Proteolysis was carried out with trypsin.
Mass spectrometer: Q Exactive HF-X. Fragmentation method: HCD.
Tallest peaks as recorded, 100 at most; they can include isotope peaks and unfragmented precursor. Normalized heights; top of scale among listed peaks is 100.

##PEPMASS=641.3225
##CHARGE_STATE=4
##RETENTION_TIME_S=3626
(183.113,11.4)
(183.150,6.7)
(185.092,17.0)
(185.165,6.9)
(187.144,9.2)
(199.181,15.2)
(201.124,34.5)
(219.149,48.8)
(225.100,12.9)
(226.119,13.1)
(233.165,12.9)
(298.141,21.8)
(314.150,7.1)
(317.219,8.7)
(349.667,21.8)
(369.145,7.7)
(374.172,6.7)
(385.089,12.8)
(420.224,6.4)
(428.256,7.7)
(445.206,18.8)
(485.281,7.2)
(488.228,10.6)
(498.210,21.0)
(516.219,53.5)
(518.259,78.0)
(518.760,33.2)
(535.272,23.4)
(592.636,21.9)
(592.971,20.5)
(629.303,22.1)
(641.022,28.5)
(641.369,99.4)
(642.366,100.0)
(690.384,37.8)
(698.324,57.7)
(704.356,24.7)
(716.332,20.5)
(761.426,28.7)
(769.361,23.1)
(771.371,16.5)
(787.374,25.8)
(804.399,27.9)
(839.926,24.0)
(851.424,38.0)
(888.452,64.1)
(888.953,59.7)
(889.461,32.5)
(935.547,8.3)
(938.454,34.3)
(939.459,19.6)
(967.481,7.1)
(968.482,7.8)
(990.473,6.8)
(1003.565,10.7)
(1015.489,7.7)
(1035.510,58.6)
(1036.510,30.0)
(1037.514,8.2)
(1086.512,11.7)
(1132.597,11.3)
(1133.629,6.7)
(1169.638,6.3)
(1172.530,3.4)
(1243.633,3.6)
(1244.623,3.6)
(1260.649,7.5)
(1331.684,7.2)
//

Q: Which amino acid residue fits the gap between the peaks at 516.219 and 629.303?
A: The spacing of 113.084 matches leucine or isoleucine (L/I), whose residue mass is 113.084.

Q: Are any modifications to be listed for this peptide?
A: No.

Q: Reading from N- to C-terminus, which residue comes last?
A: K, lysine.

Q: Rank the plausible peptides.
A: HSGSFLSAPAEFAQENKAPFEAVK
Assignment confidence: almost certain
Alternative assignments: none found

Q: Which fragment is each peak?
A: 888.452 -> y_16++, 888.953 -> y_16++ 13C, 698.324 -> b_7-H2O, 516.219 -> b_5, 690.384 -> y_6, 201.124 -> int LS, 889.461 -> y_16++ 13C2, 761.426 -> y_7, 804.399 -> y_14++, 787.374 -> b_8, 839.926 -> y_15++, 769.361 -> b_8-H2O, 629.303 -> b_6, 592.636 -> y_16+++, 349.667 -> b_7-H2O++, 298.141 -> int PAE, 498.210 -> b_5-H2O, 716.332 -> b_7, 592.971 -> y_16+++ 13C, 445.206 -> int PAEF, 225.100 -> b_2, 183.113 -> int LS-H2O, 1132.597 -> y_10, 1003.565 -> y_9, 488.228 -> a_5, 317.219 -> y_3, 369.145 -> b_4, 428.256 -> y_4-H2O, 1260.649 -> y_11, 1331.684 -> y_12, 967.481 -> y_18++, 374.172 -> int PFE, 1243.633 -> y_11-NH3